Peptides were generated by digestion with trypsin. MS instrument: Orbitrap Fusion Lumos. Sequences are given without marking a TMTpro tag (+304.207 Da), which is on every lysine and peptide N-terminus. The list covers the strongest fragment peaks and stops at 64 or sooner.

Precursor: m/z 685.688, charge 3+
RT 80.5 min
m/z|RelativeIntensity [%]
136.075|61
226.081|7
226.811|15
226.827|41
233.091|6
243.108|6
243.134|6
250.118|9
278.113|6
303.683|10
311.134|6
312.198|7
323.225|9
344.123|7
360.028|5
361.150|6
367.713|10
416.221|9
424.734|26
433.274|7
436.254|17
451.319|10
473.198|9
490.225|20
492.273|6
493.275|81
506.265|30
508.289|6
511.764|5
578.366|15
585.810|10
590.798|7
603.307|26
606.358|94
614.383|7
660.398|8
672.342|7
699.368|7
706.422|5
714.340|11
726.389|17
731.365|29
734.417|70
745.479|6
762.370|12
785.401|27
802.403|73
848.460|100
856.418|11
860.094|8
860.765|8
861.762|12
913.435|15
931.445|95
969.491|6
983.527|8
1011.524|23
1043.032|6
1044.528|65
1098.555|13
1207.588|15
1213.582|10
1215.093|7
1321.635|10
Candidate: MGLQNYLQ[+0.9840]AQIREEG
ID confidence: 99%
Modifications: deamidation on Q8; Molecular formula: C82[13C]7H144N22[15N]2O29S; Monoisotopic mass: 2054.0427 Da; Cleavages seen: 11 of 14; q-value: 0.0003; Measured neutral mass: 2054.042 Da; Residues the ladder does not order: R12-G15
Fragment assignments: y4 (490.225) | y5 (603.307) | y6 (731.365) | y7 (802.403) | y8 (931.445) | y9 (1044.528) | y10 (1207.588) | y11 (1321.635) | b1 (436.254) | b2 (493.275) | b3 (606.358) | b4 (734.417) | b5 (848.460) | b6 (1011.524) | y4-NH3 (473.198) | y6-NH3 (714.340) | y8-H2O (913.435) | a3 (578.366) | a4 (706.422) | a6 (983.527) | int(QN) (243.108) | int(LQ[+0.9840]) (243.134) | int(NY-CO) (250.118) | int(NY) (278.113) | Y immonium (136.075)